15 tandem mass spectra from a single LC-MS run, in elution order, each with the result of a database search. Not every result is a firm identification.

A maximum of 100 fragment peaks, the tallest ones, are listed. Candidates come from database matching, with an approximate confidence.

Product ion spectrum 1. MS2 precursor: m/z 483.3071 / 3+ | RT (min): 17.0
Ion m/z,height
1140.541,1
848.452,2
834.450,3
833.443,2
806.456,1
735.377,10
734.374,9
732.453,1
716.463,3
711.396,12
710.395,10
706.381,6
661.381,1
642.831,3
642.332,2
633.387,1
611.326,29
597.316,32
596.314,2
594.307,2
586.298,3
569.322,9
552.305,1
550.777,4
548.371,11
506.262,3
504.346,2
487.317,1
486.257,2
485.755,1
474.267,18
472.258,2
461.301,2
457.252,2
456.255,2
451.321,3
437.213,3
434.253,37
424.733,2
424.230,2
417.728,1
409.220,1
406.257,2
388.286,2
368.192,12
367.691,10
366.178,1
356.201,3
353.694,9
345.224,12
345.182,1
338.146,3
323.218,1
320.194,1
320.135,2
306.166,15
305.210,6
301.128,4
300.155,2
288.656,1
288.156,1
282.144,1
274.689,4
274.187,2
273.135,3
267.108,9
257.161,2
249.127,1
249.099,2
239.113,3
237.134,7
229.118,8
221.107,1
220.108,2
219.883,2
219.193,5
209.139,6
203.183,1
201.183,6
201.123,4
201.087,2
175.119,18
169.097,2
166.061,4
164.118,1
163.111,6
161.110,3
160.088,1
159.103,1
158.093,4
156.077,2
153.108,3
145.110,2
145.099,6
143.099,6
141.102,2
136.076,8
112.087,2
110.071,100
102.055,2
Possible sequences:
#1 VEAK(itraq8)PAPK(itraq8) (tentative)
Precursor neutral mass: 1446.899 Da
Ion assignments:
451.321: y1
548.371: y2
274.689: y2 2+
716.463: y4
229.118: b2
300.155: b3
732.453: b4
282.144: b3-H2O
406.257: b5-H2O 2+
201.123: a2
102.055: imm E
305.210: cleaved tag

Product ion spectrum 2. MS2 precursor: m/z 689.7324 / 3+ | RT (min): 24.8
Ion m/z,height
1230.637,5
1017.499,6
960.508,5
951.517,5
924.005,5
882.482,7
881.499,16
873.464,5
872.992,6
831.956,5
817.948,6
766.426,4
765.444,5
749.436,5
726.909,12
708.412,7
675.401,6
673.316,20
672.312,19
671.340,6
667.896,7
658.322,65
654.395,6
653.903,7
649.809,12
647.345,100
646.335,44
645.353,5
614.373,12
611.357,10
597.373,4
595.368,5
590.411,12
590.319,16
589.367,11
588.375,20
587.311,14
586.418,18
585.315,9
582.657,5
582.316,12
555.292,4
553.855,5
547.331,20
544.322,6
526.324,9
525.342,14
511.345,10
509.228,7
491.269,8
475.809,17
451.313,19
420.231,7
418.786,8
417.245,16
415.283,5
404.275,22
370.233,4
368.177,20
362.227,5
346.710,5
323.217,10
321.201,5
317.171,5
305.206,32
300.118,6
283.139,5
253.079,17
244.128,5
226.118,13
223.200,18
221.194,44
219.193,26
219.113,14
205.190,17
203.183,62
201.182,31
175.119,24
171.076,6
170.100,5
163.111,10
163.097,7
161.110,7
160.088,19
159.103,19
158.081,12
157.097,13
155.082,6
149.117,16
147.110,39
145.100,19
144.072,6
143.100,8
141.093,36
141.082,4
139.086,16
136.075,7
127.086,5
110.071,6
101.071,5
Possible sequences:
#1 (itraq8)-VK(itraq8)NVGSGSDYK(itraq8) at M+1 (leaning)
Precursor neutral mass: 2066.175 Da (M+1 peak)
Ion assignments:
451.313: y1
614.373: y2
873.464: y5
1017.499: y7
831.956: y10 2+
404.275: b1
418.786: b2 2+
475.809: b3 2+
525.342: b4 2+
553.855: b5 2+
597.373: b6 2+
726.909: b9 2+
588.375: b6-H2O 2+
136.075: imm Y
305.206: cleaved tag

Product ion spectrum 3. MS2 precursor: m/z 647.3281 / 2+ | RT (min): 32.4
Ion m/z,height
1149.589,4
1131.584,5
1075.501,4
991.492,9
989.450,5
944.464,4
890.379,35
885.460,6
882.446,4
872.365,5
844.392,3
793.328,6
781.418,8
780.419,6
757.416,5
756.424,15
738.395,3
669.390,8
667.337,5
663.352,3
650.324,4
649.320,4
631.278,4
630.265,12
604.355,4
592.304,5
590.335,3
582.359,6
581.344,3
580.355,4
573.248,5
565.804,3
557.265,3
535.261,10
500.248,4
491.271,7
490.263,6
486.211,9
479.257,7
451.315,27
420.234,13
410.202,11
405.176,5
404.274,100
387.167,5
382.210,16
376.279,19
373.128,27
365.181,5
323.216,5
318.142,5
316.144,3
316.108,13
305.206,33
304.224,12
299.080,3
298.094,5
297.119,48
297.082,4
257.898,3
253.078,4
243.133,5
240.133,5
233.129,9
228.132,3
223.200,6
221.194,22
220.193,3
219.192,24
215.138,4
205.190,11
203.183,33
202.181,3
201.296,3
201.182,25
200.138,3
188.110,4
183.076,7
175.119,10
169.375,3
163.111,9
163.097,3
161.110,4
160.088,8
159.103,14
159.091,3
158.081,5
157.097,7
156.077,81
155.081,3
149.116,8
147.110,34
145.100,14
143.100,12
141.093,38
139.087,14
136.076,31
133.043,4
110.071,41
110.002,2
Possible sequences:
#1 (itraq8)-VPYGSLGC(cam)H (confident)
Calculated mass: 1292.6490 Da; Precursor neutral mass: 1292.642 Da; Termini: one end was not made by the enzyme
Ion assignments:
156.077: y1
316.108: y2
373.128: y3
486.211: y4
573.248: y5
630.265: y6
793.328: y7
890.379: y8
298.094: y2-H2O
872.365: y8-H2O
318.142: internal PYG
405.176: internal PYGS
110.071: imm H
133.043: imm C(cam)
136.076: imm Y

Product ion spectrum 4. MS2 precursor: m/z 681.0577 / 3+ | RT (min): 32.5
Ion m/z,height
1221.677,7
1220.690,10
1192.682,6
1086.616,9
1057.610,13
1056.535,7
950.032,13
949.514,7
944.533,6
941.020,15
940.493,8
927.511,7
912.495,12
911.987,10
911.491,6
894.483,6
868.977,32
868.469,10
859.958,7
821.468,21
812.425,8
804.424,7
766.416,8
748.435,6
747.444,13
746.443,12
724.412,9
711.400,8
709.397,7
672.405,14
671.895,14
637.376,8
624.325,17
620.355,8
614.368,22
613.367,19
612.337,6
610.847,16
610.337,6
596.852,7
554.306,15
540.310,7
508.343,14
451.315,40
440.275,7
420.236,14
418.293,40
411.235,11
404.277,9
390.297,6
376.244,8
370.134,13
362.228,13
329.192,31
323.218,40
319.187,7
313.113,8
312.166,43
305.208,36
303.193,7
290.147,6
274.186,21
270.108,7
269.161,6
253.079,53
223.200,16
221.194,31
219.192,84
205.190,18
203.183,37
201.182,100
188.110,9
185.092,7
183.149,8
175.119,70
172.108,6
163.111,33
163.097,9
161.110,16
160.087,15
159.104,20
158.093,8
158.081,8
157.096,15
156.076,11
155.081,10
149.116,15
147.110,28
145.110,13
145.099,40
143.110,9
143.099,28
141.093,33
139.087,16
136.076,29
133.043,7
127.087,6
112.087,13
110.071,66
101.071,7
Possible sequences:
#1 (itraq8)-LSN(deam)RPAYLPSEGK(itraq8) (confident)
Calculated mass: 2040.1465 Da; Precursor neutral mass: 2040.151 Da
Ion assignments:
451.315: y1
508.343: y2
637.376: y3
319.187: y3 2+
724.412: y4
821.468: y5
411.235: y5 2+
711.400: y10 2+
812.425: y12 2+
418.293: b1
620.355: b3
944.533: b6
554.306: b7 2+
1220.690: b8
610.847: b8 2+
804.424: y5-NH3
540.310: y7-H2O 2+
927.511: b6-NH3
390.297: a1
112.087: imm R-NH3
136.076: imm Y
305.208: cleaved tag

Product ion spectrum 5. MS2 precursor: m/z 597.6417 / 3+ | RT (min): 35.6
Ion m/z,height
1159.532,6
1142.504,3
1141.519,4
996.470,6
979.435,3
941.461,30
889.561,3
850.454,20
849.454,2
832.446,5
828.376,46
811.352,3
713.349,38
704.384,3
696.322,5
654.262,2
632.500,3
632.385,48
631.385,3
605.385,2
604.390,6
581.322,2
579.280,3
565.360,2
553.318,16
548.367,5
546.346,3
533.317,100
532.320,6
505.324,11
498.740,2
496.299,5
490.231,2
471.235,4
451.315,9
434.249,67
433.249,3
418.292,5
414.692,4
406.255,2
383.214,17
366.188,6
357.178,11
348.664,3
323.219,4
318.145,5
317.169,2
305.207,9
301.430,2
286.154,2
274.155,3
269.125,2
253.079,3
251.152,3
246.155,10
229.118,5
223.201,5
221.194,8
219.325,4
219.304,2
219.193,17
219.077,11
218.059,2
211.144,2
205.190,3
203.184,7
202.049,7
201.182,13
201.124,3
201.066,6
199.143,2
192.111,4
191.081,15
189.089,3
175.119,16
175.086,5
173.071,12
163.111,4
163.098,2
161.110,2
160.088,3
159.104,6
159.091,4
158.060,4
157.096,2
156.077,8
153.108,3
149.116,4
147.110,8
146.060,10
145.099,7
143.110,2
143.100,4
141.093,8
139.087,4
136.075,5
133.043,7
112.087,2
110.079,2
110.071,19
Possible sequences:
#1 (itraq8)-EVVW(diox)IDC(cam)GIHAR (fairly confident)
Calculated mass: 1789.9088 Da; Precursor neutral mass: 1789.903 Da
Ion assignments:
175.119: y1
246.155: y2
383.214: y3
192.111: y3 2+
496.299: y4
553.318: y5
713.349: y6
357.178: y6 2+
828.376: y7
414.692: y7 2+
941.461: y8
471.235: y8 2+
1159.532: y9
434.249: b1
533.317: b2
632.385: b3
850.454: b4
366.188: y3-NH3
696.322: y6-NH3
348.664: y6-NH3 2+
811.352: y7-NH3
1141.519: y9-H2O
1142.504: y9-NH3
832.446: b4-H2O
406.255: a1
505.324: a2
604.390: a3
199.143: internal VV
201.124: internal ID-CO
218.059: internal C(cam)G
229.118: internal ID
251.152: internal IH
318.145: internal VW(diox)
110.071: imm H
112.087: imm R-NH3
133.043: imm C(cam)
159.091: imm W

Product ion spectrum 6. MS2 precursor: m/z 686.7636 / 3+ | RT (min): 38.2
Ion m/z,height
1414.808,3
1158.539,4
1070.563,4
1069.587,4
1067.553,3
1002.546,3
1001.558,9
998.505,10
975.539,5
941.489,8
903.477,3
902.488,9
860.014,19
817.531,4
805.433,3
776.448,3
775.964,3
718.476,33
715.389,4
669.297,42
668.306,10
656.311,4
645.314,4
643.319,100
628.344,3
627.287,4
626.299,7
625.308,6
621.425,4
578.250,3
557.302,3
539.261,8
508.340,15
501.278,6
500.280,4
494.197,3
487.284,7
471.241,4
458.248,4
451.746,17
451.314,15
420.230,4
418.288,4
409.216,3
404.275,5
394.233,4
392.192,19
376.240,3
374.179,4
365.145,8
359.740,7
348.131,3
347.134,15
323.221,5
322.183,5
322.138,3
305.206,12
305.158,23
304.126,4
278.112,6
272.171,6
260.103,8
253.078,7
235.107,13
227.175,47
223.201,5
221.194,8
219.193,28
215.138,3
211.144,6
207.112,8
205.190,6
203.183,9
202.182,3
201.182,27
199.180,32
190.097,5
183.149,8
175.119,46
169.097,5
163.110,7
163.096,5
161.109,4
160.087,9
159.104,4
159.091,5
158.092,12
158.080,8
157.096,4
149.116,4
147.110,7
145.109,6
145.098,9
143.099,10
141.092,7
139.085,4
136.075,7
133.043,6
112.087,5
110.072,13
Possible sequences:
#1 ILIPAGEK(itraq8)DVPLGK(itraq8) (confident)
Calculated mass: 2057.2710 Da; Precursor neutral mass: 2057.269 Da
Ion assignments:
451.314: y1
621.425: y3
718.476: y4
359.740: y4 2+
817.531: y5
860.014: y11 2+
227.175: b2
508.340: b5
775.964: b12 2+
199.180: a2

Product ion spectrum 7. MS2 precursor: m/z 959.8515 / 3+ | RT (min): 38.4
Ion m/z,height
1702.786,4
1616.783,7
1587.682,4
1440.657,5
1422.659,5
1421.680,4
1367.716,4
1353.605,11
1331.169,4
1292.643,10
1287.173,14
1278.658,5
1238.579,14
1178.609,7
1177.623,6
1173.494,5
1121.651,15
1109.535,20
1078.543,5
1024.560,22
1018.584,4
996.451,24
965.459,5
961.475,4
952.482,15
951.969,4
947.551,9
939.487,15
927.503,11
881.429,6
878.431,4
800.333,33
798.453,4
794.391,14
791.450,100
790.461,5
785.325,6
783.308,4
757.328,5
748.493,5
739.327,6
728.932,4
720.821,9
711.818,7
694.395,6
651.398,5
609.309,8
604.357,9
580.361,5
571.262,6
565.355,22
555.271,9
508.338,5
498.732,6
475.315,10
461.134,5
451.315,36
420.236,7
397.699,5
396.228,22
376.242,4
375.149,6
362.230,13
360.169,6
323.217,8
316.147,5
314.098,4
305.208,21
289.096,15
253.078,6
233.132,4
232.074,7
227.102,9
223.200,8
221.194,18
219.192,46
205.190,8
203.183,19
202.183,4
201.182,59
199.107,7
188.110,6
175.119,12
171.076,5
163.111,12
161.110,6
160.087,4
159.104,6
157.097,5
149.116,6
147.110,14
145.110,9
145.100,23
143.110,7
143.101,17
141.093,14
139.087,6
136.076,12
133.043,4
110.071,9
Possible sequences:
#1 (itraq8)-GIEC(cam)NSLVDEK(itraq8)PEFAEK(itraq8) (fairly confident)
Calculated mass: 2876.5358 Da; Precursor neutral mass: 2876.533 Da; Termini: one end was not made by the enzyme
Ion assignments:
451.315: y1
580.361: y2
651.398: y3
798.453: y4
927.503: y5
1024.560: y6
728.932: y7 2+
362.230: b1
475.315: b2
604.357: b3
878.431: b5
965.459: b6
1078.543: b7
1177.623: b8
1292.643: b9
1421.680: b10
133.043: imm C(cam)
305.208: cleaved tag

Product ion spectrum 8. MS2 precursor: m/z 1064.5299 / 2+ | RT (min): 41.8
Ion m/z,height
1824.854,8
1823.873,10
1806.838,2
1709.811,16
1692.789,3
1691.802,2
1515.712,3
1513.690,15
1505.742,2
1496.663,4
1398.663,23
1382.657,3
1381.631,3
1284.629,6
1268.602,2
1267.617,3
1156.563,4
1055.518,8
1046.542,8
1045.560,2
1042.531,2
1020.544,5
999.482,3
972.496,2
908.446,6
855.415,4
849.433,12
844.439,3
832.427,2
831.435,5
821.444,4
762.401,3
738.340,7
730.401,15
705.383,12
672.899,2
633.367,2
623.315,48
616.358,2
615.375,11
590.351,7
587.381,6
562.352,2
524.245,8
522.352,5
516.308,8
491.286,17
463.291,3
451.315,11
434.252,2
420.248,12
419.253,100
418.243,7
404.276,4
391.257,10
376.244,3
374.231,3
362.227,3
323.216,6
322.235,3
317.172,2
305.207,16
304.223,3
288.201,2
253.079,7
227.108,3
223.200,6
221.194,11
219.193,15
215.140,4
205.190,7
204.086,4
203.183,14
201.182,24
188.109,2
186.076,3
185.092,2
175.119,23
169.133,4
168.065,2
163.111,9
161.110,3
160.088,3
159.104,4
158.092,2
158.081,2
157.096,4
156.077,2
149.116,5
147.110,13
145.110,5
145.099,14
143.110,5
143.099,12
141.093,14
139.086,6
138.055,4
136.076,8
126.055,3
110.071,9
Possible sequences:
#1 (itraq8)-NPVN(deam)NQTFGIDVGYER (confident)
Calculated mass: 2127.0540 Da; Precursor neutral mass: 2127.045 Da
Ion assignments:
175.119: y1
524.245: y4
623.315: y5
738.340: y6
908.446: y8
1055.518: y9
1156.563: y10
1284.629: y11
1398.663: y12
1513.690: y13
1709.811: y15
855.415: y15 2+
419.253: b1
516.308: b2
615.375: b3
730.401: b4
844.439: b5
972.496: b6
1505.742: b11
158.092: y1-NH3
1381.631: y12-NH3
1496.663: y13-NH3
1691.802: y15-H2O
1692.789: y15-NH3
391.257: a1
587.381: a3
157.096: internal VG
136.076: imm Y

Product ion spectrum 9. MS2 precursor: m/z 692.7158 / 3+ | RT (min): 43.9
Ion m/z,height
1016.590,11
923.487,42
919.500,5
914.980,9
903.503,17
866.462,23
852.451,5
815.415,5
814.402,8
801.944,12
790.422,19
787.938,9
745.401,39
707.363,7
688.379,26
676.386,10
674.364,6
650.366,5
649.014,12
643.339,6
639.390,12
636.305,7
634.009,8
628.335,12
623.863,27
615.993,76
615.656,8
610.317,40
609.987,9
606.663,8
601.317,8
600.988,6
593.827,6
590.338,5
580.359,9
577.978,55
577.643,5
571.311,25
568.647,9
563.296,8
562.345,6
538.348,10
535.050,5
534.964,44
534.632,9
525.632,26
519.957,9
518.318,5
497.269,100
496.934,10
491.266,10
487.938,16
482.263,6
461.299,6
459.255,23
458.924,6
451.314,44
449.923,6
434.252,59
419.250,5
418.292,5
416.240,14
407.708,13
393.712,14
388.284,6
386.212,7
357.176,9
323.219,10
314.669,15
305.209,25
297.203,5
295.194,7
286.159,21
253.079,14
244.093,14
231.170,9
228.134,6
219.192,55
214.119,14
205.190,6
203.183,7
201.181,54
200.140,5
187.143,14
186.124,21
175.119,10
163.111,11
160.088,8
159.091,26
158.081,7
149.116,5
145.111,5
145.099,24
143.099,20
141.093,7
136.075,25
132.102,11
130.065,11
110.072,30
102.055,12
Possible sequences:
#1 (itraq8)-EHGWK(itraq8)ENIENVL (confident)
Calculated mass: 2075.1261 Da; Precursor neutral mass: 2075.126 Da; Termini: one end was not made by the enzyme
Ion assignments:
132.102: y1
231.170: y2
434.252: b1
571.311: b2
286.159: b2 2+
628.335: b3
314.669: b3 2+
814.402: b4
407.708: b4 2+
623.863: b5 2+
688.379: b6 2+
745.401: b7 2+
801.944: b8 2+
866.462: b9 2+
923.487: b10 2+
610.317: b3-H2O
914.980: b10-NH3 2+
357.176: internal ENI
676.386: internal K(itraq8)EN
102.055: imm E
110.072: imm H
159.091: imm W
305.209: cleaved tag

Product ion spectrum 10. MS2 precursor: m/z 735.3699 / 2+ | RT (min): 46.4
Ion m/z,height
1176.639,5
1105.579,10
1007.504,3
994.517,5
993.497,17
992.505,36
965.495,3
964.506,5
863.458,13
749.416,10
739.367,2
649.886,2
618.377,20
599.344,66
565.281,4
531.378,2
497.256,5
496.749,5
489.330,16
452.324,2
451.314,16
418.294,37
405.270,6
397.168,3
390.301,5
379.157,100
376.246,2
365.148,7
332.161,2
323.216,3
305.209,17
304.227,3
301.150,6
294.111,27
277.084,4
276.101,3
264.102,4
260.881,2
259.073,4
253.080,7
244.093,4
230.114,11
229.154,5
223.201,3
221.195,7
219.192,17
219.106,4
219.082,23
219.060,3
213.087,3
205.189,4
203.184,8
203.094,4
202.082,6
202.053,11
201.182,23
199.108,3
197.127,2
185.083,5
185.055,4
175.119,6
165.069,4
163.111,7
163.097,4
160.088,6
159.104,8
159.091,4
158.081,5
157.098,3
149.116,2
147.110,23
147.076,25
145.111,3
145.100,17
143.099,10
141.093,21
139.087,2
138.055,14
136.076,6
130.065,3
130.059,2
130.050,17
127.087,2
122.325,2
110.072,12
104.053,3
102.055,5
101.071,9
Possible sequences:
#1 (itraq8)-LAEMNEIAM(ox)Q (confident)
Calculated mass: 1468.7209 Da; Precursor neutral mass: 1468.725 Da; Termini: one end was not made by the enzyme
Ion assignments:
147.076: y1
294.111: y2
365.148: y3
418.294: b1
489.330: b2
618.377: b3
749.416: b4
863.458: b5
992.505: b6
1105.579: b7
1176.639: b8
130.050: y1-NH3
230.114: y2-CH4SO
276.101: y2-H2O
277.084: y2-NH3
301.150: y3-CH4SO
390.301: a1
964.506: a6
332.161: internal IAM(ox)
101.071: imm Q
102.055: imm E
104.053: imm M

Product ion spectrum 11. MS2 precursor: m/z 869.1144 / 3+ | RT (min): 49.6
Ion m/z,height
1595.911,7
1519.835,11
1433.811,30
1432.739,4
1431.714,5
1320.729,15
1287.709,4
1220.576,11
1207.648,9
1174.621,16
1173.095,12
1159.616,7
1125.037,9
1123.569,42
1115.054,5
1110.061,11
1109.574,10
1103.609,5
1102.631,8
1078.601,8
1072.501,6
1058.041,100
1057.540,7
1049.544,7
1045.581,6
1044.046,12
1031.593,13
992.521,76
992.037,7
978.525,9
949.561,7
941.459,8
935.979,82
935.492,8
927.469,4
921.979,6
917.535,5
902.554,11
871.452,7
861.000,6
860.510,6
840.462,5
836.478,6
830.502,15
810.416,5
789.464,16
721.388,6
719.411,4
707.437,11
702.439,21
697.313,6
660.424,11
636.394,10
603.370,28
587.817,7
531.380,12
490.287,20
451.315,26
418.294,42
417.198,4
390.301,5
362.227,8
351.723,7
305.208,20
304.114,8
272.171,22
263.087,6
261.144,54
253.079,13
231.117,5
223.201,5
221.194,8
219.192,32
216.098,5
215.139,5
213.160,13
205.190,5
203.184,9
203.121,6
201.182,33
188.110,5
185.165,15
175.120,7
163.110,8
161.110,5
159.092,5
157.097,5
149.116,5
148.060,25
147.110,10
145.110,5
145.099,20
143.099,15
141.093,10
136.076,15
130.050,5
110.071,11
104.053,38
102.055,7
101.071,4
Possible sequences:
#1 (itraq8)-GQIVQSQEPANREEIMMVLE (confident)
Calculated mass: 2604.3194 Da; Precursor neutral mass: 2604.321 Da; Termini: one end was not made by the enzyme
Ion assignments:
148.060: y1
261.144: y2
1431.714: y12
362.227: b1
490.287: b2
603.370: b3
702.439: b4
830.502: b5
917.535: b6
1045.581: b7
1174.621: b8
871.452: b13 2+
935.979: b14 2+
992.521: b15 2+
1058.041: b16 2+
1123.569: b17 2+
1173.095: b18 2+
130.050: y1-H2O
927.469: b14-NH3 2+
1049.544: b16-NH3 2+
1115.054: b17-NH3 2+
185.165: internal IV-CO
203.121: internal MV-CO
213.160: internal IV
216.098: internal QS
231.117: internal MV
263.087: internal MM
101.071: imm Q
102.055: imm E
104.053: imm M

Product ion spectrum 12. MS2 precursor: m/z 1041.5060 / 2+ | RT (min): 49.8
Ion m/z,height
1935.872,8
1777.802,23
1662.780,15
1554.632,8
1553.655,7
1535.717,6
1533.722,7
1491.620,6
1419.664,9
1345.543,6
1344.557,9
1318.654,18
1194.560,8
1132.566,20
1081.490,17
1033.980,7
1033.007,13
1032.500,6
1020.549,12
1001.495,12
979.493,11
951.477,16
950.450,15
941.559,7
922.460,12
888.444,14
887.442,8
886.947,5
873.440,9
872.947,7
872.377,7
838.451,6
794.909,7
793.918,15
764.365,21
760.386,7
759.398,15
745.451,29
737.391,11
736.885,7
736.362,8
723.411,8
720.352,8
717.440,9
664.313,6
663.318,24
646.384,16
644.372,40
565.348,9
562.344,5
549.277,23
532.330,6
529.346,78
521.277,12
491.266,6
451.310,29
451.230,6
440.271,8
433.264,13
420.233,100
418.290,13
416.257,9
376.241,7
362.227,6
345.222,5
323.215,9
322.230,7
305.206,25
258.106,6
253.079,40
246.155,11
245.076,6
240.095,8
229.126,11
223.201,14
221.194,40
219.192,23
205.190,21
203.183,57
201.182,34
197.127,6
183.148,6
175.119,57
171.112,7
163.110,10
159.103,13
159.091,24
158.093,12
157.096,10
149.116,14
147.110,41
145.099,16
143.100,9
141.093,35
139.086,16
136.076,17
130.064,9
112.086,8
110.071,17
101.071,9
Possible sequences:
#1 (itraq8)-DENTWMLEDDLAVAR (confident)
Calculated mass: 2081.0042 Da; Precursor neutral mass: 2080.997 Da; Termini: one end was not made by the enzyme
Ion assignments:
175.119: y1
246.155: y2
345.222: y3
416.257: y4
529.346: y5
644.372: y6
759.398: y7
888.444: y8
1132.566: y10
1318.654: y11
1533.722: y13
1662.780: y14
420.233: b1
549.277: b2
663.318: b3
764.365: b4
950.450: b5
1081.490: b6
1194.560: b7
1553.655: b10
158.093: y1-NH3
229.126: y2-NH3
521.277: a2
922.460: a5
1032.500: precursor-H2O 2+
1033.007: precursor-NH3 2+
112.086: imm R-NH3
159.091: imm W

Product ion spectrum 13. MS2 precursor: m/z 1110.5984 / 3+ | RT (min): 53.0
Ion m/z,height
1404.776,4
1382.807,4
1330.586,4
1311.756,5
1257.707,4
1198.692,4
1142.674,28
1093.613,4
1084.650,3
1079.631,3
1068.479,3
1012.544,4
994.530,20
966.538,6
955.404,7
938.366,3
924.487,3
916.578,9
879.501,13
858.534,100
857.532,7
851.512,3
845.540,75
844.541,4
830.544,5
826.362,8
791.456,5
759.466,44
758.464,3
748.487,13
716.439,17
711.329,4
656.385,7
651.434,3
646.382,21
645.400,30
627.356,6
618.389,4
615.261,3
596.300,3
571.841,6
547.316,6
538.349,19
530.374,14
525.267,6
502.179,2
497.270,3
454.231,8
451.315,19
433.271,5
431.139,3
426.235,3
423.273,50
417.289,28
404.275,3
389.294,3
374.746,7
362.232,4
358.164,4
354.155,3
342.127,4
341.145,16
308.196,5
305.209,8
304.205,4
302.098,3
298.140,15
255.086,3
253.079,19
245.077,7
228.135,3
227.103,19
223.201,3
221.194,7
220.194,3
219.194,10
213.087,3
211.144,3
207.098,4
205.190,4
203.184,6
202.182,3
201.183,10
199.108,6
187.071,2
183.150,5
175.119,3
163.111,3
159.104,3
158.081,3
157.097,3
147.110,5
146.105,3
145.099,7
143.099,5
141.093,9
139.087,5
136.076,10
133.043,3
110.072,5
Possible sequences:
#1 (itraq8)-GAGGVLVPENIAGEDEIFDPEAPPISK(itraq8) (confident)
Calculated mass: 3328.7652 Da; Precursor neutral mass: 3328.773 Da; Termini: one end was not made by the enzyme
Ion assignments:
451.315: y1
538.349: y2
651.434: y3
748.487: y4
374.746: y4 2+
845.540: y5
423.273: y5 2+
916.578: y6
1142.674: y8
571.841: y8 2+
1257.707: y9
1404.776: y10
362.232: b1
433.271: b2
547.316: b4
646.382: b5
759.466: b6
858.534: b7
1311.756: b11
1382.807: b12
618.389: a5
830.544: a7
157.097: internal GV
183.150: internal PI-CO
187.071: internal GE
199.108: internal PE-CO
211.144: internal PI
213.087: internal DP
227.103: internal PE
228.135: internal NI
245.077: internal ED
298.140: internal PEA
302.098: internal GED
308.196: internal PPI
341.145: internal PEN
342.127: internal DPE
358.164: internal DEI
431.139: internal GEDE
454.231: internal PENI
525.267: internal PENIA

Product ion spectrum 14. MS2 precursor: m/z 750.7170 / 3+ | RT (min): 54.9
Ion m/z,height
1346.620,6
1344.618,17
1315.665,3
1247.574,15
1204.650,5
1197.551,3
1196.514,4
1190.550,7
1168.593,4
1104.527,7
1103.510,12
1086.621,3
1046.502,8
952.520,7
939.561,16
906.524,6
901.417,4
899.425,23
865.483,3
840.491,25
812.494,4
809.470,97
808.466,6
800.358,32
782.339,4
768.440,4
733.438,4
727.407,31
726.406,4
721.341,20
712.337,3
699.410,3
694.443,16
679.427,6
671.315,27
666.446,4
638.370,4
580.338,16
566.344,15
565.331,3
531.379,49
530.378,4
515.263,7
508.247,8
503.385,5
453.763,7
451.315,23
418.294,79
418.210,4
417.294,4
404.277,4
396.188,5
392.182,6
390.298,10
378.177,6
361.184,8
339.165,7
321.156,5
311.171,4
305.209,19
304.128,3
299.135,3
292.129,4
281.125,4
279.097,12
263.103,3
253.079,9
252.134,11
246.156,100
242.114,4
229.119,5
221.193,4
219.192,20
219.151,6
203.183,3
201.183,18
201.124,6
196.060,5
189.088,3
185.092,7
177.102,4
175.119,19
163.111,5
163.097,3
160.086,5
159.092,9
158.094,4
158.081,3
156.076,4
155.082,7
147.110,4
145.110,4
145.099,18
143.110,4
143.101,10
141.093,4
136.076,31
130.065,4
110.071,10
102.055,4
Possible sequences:
#1 (itraq8)-LIYDPPGSGFVEYFDAR (confident)
Calculated mass: 2249.1311 Da; Precursor neutral mass: 2249.129 Da; Termini: one end was not made by the enzyme
Ion assignments:
175.119: y1
246.156: y2
361.184: y3
508.247: y4
671.315: y5
800.358: y6
899.425: y7
1046.502: y8
1103.510: y9
1190.550: y10
1247.574: y11
1344.618: y12
721.341: y13 2+
418.294: b1
531.379: b2
694.443: b3
809.470: b4
906.524: b5
1204.650: b9
158.094: y1-NH3
782.339: y6-H2O
712.337: y13-H2O 2+
390.298: a1
503.385: a2
666.446: a3
155.082: internal PG
201.124: internal VE-CO
229.119: internal VE
242.114: internal PGS
252.134: internal PPG
263.103: internal FD
279.097: internal YD
292.129: internal SGF
299.135: internal PGSG
339.165: internal PPGS
392.182: internal IYD
396.188: internal PPGSG
102.055: imm E
136.076: imm Y

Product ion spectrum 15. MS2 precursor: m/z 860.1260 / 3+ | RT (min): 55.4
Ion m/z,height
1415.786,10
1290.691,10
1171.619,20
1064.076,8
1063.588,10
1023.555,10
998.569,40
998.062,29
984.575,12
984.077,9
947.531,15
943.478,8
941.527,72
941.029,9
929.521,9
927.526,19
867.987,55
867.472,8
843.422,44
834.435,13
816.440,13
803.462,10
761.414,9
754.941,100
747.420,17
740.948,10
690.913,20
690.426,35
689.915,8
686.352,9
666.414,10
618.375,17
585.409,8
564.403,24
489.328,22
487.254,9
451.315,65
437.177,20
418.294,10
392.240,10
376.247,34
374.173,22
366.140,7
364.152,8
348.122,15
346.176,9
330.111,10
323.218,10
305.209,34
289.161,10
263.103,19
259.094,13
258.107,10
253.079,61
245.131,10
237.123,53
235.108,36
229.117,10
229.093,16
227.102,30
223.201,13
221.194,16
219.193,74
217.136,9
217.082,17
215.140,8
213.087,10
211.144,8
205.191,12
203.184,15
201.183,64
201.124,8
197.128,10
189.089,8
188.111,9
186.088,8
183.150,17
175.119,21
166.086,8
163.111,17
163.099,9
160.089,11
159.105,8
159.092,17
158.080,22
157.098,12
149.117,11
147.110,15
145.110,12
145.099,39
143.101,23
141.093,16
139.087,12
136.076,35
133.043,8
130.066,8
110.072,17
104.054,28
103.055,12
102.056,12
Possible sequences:
#1 (itraq8)-ALEESIK(itraq8)EPEFIMTDFA (confident)
Calculated mass: 2577.3498 Da; Precursor neutral mass: 2577.356 Da; Termini: one end was not made by the enzyme
Ion assignments:
237.123: y2
376.247: b1
489.328: b2
618.375: b3
747.420: b4
834.435: b5
947.531: b6
690.426: b7 2+
754.941: b8 2+
803.462: b9 2+
867.987: b10 2+
941.527: b11 2+
998.062: b12 2+
1063.588: b13 2+
1171.619: b15 2+
816.440: b5-H2O
929.521: b6-H2O
330.111: internal MTD-H2O
346.176: internal IMT
348.122: internal MTD
364.152: internal TDF
487.254: internal PEFI
102.056: imm E
104.054: imm M
305.209: cleaved tag
998.569: b12 2+ isotope

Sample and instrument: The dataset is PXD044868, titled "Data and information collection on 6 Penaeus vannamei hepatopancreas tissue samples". The sample material stems from Penaeus vannamei. The sample: material: hepatopancreas; treatment: white spot syndrome virus infection; time: 12 h post infection. Protease: trypsin. Data were collected on Q Exactive HF.